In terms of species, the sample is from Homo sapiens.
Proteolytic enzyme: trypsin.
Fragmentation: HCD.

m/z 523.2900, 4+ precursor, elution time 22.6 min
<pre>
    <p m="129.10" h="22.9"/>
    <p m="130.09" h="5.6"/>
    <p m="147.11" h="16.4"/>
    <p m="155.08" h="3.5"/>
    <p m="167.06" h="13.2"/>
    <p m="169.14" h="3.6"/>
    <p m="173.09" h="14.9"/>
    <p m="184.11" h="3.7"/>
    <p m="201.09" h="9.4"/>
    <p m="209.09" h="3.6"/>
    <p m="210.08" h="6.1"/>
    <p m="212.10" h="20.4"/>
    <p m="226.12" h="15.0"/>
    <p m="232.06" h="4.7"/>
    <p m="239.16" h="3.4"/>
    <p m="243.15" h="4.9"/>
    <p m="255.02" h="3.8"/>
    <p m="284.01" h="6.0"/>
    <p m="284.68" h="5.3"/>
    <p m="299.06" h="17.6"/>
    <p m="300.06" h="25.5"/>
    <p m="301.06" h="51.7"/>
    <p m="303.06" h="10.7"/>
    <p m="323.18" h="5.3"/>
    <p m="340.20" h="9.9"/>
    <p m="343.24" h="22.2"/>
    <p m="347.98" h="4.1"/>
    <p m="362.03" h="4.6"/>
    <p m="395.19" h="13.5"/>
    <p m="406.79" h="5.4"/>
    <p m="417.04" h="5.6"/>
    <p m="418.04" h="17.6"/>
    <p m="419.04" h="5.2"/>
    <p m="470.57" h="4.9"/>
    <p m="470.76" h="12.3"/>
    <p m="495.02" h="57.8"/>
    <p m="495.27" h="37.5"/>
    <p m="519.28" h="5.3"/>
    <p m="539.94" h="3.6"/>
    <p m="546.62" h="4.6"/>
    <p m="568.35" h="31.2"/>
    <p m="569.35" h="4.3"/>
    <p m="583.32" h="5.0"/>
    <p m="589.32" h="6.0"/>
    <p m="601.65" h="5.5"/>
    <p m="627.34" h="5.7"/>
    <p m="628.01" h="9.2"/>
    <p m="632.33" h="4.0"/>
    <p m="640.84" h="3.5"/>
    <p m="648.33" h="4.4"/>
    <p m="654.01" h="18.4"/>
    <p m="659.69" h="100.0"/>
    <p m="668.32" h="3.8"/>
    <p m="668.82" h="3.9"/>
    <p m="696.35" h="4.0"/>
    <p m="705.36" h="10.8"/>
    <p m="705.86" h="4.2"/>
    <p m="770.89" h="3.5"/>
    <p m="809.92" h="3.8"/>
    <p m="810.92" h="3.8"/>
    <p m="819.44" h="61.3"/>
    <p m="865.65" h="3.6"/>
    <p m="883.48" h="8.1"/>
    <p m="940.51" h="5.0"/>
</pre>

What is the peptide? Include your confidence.
#1 IPNKPTQQKDDKEPQPVK (99%)

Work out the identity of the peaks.
129.10 [y1-H2O], 130.09 [y1-NH3], 147.11 [y1], 284.68 [y5(2+)], 323.18 [internal-PQP], 340.20 [internal-PNK], 343.24 [y3], 470.76 [y8(2+)], 495.02 [y17(4+)], 495.27 [y17(4+) 13C], 519.28 [y9-H2O(2+)], 546.62 [y14(3+)], 568.35 [y5], 583.32 [y10-H2O(2+)], 589.32 [y15(3+)], 627.34 [y16(3+)], 659.69 [y17(3+)], 770.89 [y13(2+)], 810.92 [y14-NH3(2+)], 819.44 [y14(2+)], 883.48 [y15(2+)], 940.51 [y8]